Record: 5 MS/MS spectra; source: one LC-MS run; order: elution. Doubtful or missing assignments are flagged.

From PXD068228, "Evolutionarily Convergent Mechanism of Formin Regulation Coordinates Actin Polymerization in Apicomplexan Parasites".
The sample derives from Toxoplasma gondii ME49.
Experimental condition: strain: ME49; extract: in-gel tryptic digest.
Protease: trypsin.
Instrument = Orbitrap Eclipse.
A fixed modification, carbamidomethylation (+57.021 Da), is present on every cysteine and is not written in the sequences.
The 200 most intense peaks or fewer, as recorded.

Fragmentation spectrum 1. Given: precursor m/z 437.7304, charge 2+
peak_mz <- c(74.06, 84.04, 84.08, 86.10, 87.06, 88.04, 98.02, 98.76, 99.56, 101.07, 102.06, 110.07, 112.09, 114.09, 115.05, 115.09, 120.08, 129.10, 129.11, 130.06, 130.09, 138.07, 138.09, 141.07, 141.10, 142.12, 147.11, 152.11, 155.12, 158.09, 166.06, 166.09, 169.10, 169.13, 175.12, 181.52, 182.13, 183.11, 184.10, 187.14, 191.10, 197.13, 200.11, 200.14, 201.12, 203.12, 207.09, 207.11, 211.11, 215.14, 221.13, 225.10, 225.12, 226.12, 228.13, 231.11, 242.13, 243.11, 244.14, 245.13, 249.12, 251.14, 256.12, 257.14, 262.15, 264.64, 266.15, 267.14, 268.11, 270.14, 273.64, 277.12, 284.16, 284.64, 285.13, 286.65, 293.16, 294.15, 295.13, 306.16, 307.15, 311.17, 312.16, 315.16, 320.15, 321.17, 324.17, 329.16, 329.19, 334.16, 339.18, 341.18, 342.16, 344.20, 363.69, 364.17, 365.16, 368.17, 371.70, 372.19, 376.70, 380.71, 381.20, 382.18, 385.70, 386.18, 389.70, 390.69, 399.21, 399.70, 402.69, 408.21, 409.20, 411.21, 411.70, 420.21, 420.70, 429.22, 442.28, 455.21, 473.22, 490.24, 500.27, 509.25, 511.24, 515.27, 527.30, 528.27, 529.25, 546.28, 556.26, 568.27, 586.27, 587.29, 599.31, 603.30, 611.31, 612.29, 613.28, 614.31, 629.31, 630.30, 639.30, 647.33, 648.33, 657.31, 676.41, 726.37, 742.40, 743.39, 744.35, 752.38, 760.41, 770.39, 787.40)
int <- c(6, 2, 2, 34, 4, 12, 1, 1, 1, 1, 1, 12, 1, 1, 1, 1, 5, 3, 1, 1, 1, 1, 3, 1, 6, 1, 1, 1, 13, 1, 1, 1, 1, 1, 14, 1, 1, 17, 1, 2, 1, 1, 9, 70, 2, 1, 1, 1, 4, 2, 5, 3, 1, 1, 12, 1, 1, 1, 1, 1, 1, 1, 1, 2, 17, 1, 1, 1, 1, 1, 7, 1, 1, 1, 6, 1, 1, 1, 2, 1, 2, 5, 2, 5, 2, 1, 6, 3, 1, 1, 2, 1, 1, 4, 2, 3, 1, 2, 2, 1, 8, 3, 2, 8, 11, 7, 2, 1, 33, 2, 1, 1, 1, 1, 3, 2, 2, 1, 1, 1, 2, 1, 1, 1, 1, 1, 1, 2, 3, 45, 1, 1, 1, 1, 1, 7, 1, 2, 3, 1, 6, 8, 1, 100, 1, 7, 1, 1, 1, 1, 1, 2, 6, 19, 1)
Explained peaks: 647.33 = y5 | 200.14 = a2 | 546.28 = y4 | 86.10 = immonium L/I | 399.21 = y3 | 262.15 = y2 | 175.12 = y1 | 228.13 = b2 | 110.07 = immonium H | 630.30 = y5-NH3 | 382.18 = y3-NH3 | 273.64 = y4²⁺ | 386.18 = int. TFH | 285.13 = int. FH | 760.41 = y6 | 629.31 = y5-H2O | 324.17 = y5²⁺ | 74.06 = immonium T | 221.13 = int. TF-CO | 311.17 = b3-H2O | 120.08 = immonium F | 315.16 = y5-H2O²⁺ | 87.06 = a1 | 211.11 = b2-NH3 | 380.71 = y6²⁺ | 225.10 = int. HS | 529.25 = y4-NH3 | 368.17 = int. TFH-H2O | 473.22 = int. TFHS | 312.16 = b3-NH3 | 381.20 = y3-H2O | 187.14 = int. LT-CO | 215.14 = int. LT | 371.70 = y6-H2O²⁺ | 528.27 = y4-H2O | 257.14 = int. FH-CO | 112.09 = immonium R-NH3 | 158.09 = y1-NH3 | 249.12 = int. TF | 429.22 = p-NH3²⁺ | 648.33 = y5 M+1 | 197.13 = int. LT-H2O | 245.13 = y2-NH3 | 742.40 = y6-H2O | 244.14 = y2-H2O | 264.64 = y4-H2O²⁺ | 743.39 = y6-NH3 | 231.11 = int. TF-H2O | 207.09 = int. HS-H2O
Call: NLTFHSR
Match probability: 99%
Runners-up: none
Elemental formula: C38H59N13O11 | Protein match: Rhoptry neck protein RON3 (RON3, S8EX30)

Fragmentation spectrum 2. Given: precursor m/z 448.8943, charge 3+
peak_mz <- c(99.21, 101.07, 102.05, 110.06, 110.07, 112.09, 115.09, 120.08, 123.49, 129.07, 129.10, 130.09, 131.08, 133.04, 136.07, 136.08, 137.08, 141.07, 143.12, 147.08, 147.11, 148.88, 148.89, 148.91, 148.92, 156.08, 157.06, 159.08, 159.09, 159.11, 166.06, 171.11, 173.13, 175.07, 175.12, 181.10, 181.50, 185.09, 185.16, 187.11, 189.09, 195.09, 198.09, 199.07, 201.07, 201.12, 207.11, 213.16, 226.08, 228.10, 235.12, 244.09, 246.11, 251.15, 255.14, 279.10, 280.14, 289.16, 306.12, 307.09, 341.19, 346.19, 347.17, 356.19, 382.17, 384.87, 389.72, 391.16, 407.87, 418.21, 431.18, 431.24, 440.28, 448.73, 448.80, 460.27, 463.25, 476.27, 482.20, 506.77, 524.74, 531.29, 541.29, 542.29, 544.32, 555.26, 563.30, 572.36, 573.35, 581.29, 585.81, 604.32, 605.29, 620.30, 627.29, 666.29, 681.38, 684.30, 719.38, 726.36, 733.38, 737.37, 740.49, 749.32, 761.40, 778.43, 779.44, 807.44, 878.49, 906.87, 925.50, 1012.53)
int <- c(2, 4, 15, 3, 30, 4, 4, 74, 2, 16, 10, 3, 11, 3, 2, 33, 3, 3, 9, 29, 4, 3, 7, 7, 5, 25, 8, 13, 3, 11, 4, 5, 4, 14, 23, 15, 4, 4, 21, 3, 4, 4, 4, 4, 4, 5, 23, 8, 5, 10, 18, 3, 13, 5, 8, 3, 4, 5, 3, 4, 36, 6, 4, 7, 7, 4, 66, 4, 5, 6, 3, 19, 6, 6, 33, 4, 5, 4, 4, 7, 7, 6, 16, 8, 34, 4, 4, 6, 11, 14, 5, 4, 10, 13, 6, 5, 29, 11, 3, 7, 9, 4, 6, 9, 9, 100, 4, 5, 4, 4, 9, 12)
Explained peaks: 778.43 = y6 | 120.08 = immonium F | 389.72 = y6²⁺ | 341.19 = y5²⁺ | 544.32 = y4 | 110.07 = immonium H | 681.38 = y5 | 147.08 = a2 | 175.12 = y1 | 431.24 = y3 | 235.12 = int. PH | 175.07 = b2 | 159.08 = int. SA | 246.11 = int. SSA | 1012.53 = y8 | 131.08 = int. SA-CO | 228.10 = int. SSA-H2O | 761.40 = y6-NH3 | 925.50 = y7 | 157.06 = b2-H2O | 506.77 = y8²⁺ | 585.81 = y10²⁺ | 463.25 = y7²⁺ | 251.15 = int. HL | 101.07 = immonium Q | 779.44 = y6 M+1 | 604.32 = int. PHLQQ | 112.09 = immonium R-NH3 | 244.09 = b3-H2O | 141.07 = int. SA-H2O
Call: SSSASFPHLQQR
Match probability: 99%
Runners-up: none
Elemental formula: C57H89N19O19 | Protein match: Nucleoporin autopeptidase (TGME49_259640, A0A125YI50)

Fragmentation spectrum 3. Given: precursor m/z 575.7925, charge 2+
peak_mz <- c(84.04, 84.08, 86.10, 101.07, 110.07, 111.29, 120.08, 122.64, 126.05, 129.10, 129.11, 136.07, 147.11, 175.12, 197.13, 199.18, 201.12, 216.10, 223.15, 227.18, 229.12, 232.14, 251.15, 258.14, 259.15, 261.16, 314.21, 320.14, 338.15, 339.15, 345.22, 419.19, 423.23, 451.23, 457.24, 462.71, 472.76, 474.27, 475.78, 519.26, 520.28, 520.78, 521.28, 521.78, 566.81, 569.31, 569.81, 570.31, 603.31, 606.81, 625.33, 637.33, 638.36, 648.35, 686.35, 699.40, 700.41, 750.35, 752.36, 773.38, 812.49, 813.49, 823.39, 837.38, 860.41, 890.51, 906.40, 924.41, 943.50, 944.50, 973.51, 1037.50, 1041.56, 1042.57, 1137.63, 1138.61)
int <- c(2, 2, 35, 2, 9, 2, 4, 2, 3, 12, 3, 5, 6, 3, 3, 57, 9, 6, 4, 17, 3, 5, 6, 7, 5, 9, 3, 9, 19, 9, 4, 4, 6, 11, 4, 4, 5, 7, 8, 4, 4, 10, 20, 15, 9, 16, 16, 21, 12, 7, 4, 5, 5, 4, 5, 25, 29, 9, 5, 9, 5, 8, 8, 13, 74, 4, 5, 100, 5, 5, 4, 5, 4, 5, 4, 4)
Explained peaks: 924.41 = y8 | 860.41 = y8-CH4SO | 199.18 = a2 | 86.10 = immonium L/I | 227.18 = b2 | 837.38 = y7 | 603.31 = y5 | 750.35 = y6 | 773.38 = y7-CH4SO | 474.27 = y4 | 906.40 = y8-H2O | 232.14 = y2 | 686.35 = y6-CH4SO | 1037.50 = y9 | 345.22 = y3 | 419.19 = y7²⁺ | 457.24 = y4-NH3 | 519.26 = y9²⁺ | 462.71 = y8²⁺ | 314.21 = b3 | 175.12 = y1 | 84.04 = immonium E-H2O
Call: LLSSM[Oxidation]EELGR
Match probability: 50%
Runners-up: LISSM[Oxidation]EELGR (50%)

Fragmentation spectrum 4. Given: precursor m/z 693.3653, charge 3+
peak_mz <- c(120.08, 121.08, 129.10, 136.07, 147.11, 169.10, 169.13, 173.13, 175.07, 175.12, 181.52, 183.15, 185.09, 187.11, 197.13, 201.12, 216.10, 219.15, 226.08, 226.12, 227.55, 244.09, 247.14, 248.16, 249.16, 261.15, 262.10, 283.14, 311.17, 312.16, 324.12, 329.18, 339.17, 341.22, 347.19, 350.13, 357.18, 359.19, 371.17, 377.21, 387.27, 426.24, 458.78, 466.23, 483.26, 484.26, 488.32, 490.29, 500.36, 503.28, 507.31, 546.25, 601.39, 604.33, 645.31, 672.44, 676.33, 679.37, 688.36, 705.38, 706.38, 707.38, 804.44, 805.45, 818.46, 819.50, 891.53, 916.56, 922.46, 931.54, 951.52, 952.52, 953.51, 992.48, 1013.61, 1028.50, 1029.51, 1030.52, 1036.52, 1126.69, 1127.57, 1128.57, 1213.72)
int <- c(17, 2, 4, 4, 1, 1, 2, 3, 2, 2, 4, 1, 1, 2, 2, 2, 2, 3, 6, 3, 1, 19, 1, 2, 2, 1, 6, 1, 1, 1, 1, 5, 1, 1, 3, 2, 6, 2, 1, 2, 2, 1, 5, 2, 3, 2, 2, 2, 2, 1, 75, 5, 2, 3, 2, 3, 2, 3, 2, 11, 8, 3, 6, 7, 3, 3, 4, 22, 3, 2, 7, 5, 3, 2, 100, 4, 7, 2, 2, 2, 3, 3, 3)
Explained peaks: 120.08 = immonium F | 705.38 = y6 | 706.38 = y6 M+1 | 951.52 = y8 | 804.44 = y7 | 952.52 = y8 M+1 | 1028.50 = b10 | 129.10 = y1-H2O | 483.26 = b5 | 707.38 = y6 M+2 | 173.13 = a2 | 1128.57 = b11 M+1 | 604.33 = y5 | 679.37 = b7 | 1127.57 = b11 | 248.16 = y2 | 688.36 = y6-NH3 | 359.19 = y3-H2O | 490.29 = y4 | 377.21 = y3 | 466.23 = b5-NH3 | 121.08 = immonium F M+1 | 201.12 = b2 | 147.11 = y1
Call: LSGPQPVSFDVFVTNLETK
Match probability: 99%
Runners-up: none
Elemental formula: C95H148N22O30 | Protein match: Uncharacterized protein (TGME49_234390, S8GEE6)

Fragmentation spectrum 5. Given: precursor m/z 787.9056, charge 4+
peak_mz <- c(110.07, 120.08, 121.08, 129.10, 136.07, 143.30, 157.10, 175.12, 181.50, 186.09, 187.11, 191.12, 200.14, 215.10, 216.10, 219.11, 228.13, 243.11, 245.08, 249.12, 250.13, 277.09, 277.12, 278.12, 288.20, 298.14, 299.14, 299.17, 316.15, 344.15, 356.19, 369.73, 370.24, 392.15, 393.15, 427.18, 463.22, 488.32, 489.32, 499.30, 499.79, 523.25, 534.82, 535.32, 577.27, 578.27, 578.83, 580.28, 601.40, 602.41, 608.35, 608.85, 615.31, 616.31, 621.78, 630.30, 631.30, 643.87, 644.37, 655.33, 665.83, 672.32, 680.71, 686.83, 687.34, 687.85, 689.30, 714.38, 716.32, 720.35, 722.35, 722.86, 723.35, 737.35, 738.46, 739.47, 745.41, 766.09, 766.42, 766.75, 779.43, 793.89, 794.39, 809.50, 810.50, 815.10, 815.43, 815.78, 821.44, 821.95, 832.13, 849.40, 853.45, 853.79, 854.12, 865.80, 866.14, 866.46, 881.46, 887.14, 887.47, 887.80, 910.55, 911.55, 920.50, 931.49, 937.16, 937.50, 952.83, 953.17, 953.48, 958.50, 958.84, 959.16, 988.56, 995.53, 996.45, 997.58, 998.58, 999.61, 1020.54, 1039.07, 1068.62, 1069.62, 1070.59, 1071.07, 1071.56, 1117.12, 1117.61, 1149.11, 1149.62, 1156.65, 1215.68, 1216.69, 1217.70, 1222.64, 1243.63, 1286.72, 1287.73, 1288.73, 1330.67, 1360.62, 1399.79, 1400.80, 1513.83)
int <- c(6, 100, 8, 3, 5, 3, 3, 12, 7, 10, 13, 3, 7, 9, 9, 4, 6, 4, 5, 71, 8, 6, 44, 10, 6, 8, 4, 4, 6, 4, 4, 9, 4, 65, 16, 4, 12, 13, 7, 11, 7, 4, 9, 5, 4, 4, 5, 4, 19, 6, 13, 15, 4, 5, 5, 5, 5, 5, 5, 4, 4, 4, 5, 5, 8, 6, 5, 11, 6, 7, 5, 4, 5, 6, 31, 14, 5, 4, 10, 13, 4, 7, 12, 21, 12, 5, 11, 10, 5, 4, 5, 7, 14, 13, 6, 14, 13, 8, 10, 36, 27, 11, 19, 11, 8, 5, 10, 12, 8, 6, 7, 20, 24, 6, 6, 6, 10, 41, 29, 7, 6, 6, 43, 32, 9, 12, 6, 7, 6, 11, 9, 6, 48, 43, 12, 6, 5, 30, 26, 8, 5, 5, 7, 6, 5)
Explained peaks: 120.08 = immonium F | 249.12 = a2 | 392.15 = b3 | 1215.68 = y11 | 277.12 = b2 | 1216.69 = y11 M+1 | 1068.62 = y10 | 997.58 = y9 | 1069.62 = y10 M+1 | 738.46 = y6 | 1286.72 = y12 | 998.58 = y9 M+1 | 1287.73 = y12 M+1 | 809.50 = y7 | 910.55 = y8 | 601.40 = y5 | 393.15 = b3 M+1 | 608.85 = y11²⁺ M+1 | 739.47 = y6 M+1 | 608.35 = y11²⁺ | 187.11 = int. DV-CO | 488.32 = y4 | 1217.70 = y11 M+2 | 810.50 = y7 M+1 | 175.12 = y1 | 911.55 = y8 M+1 | 815.43 = y22³⁺ M+1 | 499.30 = y9²⁺ | 766.42 = y21³⁺ M+1 | 278.12 = b2 M+1 | 369.73 = y6²⁺ | 216.10 = int. TN | 215.10 = int. DV | 534.82 = y10²⁺ | 121.08 = immonium F M+1 | 250.13 = a2 M+1 | 1288.73 = y12 M+2 | 298.14 = int. DVT-H2O | 489.32 = y4 M+1 | 200.14 = int. NL-CO | 499.79 = y9²⁺ M+1 | 316.15 = int. DVT | 228.13 = int. NL | 602.41 = y5 M+1 | 288.20 = y2 | 110.07 = immonium H | 643.87 = y12²⁺ | 535.32 = y10²⁺ M+1 | 815.10 = y22³⁺ | 644.37 = y12²⁺ M+1 | 689.30 = b12-NH3²⁺ | 245.08 = int. ED | 766.09 = y21³⁺ | 243.11 = int. QN | 370.24 = y6²⁺ M+1 | 344.15 = int. EDV | 356.19 = int. IQN | 299.17 = int. NLA | 219.11 = int. AF | 129.10 = int. GV-CO | 191.12 = int. AF-CO | 157.10 = int. GV
Call: FEDVTNFGVTHM[Oxidation]IQNLAFASTAHLSLLR
Match probability: 99%
Runners-up: none
Elemental formula: C141H218N38O42S | Protein match: Peptidase M16, alpha subunit, putative (TGME49_202680, S8GED8)